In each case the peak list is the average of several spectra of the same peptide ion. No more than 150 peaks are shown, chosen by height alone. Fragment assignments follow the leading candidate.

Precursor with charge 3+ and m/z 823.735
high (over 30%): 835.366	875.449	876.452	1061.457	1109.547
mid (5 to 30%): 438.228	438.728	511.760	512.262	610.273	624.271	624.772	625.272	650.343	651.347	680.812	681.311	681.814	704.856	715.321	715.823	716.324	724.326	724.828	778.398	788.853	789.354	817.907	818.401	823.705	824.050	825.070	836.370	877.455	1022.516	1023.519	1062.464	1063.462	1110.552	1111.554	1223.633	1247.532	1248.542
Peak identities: 650.343 = y5+, 778.398 = y6+, 875.449 = y7+, 438.228 = y7++, 1022.516 = y8+, 511.760 = y8++, 1109.547 = y9+, 704.856 = y11++, 817.907 = y13++, 835.366 = b7+, 1061.457 = b9+, 1247.532 = b10+, 624.271 = b10++, 680.812 = b11++, 724.326 = b12++, 715.321 = b12-H2O++, 788.853 = b13-H2O++, 438.728 = y7++ isotope, 512.262 = y8++ isotope, 624.772 = b10++ isotope, 625.272 = b10++ 2nd isotope, 651.347 = y5+ isotope, 681.311 = b11++ isotope, 681.814 = b11++ 2nd isotope, 715.823 = b12-H2O++ isotope, 716.324 = b12-H2O++ 2nd isotope, 724.828 = b12++ isotope, 789.354 = b13-H2O++ isotope, 818.401 = y13++ isotope, 836.370 = b7+ isotope, 876.452 = y7+ isotope, 877.455 = y7+ 2nd isotope, 1023.519 = y8+ isotope, 1062.464 = b9+ isotope, 1063.462 = b9+ 2nd isotope, 1110.552 = y9+ isotope, 1111.554 = y9+ 2nd isotope, 1248.542 = b10+ isotope
First choice: KLC(cam)GDNFPEWISFPQFEQVK (0.90)
Mods: carbamidomethylation on C3; Molecular formula: C115H165N27O32S; Monoisotopic mass: 2468.1835 Da; Matched intensity: 94%; Bonds covered: 8 of 19

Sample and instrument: This one is from Zea mays. Spectra were acquired by CID fragmentation.